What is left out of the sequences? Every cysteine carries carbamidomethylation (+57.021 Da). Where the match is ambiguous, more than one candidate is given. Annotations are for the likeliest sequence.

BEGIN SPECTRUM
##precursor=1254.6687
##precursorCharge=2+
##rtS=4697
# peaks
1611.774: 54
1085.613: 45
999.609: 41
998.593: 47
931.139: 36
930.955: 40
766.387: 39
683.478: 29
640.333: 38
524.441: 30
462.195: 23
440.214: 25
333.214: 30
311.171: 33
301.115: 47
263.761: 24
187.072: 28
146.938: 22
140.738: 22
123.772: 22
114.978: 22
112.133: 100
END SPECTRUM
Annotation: [(333.214, "y3+ +SVK"), (998.593, "y9+"), (1085.613, "y10+ +S"), (187.072, "b2+ +GE"), (301.115, "b3+ +N"), (311.171, "internal-PNV"), (440.214, "internal-PNVE")]
Sequences that fit:
#1 GENYTTIIDGFLVSPNVEILSVK | 60%

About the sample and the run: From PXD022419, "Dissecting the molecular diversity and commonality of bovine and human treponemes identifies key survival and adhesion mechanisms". Experimental condition: organism: Treponema pedis; material: cell pellet. For digestion, trypsin was used. Instrument | Q Exactive.